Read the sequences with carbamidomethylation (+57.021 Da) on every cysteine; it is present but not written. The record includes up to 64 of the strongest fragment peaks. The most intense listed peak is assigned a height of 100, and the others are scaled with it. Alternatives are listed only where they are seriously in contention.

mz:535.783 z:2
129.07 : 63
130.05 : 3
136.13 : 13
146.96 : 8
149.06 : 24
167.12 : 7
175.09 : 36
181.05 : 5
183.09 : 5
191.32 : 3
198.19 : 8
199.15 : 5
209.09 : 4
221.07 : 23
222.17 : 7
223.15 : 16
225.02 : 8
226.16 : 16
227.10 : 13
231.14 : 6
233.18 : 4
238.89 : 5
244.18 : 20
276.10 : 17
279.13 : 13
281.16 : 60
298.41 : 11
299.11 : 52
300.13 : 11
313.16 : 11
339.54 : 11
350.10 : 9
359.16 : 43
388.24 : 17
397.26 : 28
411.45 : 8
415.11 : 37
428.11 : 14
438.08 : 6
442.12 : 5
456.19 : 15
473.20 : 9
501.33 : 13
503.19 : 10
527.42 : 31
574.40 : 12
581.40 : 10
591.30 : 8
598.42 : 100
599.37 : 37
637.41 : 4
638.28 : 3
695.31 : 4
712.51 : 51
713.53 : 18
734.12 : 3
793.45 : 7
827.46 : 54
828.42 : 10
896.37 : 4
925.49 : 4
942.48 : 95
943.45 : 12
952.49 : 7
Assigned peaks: y1 175.09, b2-H2O 226.16, b2 244.18, b3 359.16, y3 388.24, b4-NH3 456.19, b4 473.20, y4 501.33, y5-NH3 581.40, y5 598.42, y5 M+1 599.37, y6-NH3 695.31, y6 712.51, y6 M+1 713.53, y7 827.46, y7 M+1 828.42, b8 896.37, y8-NH3 925.49, y8 942.48, y8 M+1 943.45
Proposed peptide: KDDNPLNVR
ID confidence: very high, 99%
Modifications: none
Molecular formula: C44H75N15O16
Cleavages seen: 7 of 8
Residues the ladder does not order: N7-V8

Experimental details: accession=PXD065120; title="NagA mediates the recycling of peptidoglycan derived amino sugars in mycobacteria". The material is from Mycolicibacterium smegmatis. Protease: trypsin. Instrument for these spectra: Orbitrap Fusion. The fragment scans are low resolution (about ±0.5 m/z).